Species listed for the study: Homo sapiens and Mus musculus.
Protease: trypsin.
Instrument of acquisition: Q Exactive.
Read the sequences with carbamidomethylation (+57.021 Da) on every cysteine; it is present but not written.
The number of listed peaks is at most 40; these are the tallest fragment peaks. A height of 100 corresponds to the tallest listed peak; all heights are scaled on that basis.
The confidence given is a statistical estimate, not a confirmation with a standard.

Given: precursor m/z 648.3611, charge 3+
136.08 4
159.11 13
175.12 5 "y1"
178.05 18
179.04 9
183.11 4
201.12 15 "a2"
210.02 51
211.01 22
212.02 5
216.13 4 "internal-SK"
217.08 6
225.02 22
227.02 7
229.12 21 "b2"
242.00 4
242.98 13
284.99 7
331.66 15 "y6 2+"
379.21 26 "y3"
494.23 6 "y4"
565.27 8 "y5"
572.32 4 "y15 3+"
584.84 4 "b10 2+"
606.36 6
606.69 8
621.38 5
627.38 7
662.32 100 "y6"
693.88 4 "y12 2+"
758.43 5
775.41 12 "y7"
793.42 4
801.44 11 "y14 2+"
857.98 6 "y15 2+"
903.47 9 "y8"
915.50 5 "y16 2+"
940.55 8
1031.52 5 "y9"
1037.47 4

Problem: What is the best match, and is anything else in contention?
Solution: LDLSKNKLQQLPADFGR - secure, 99%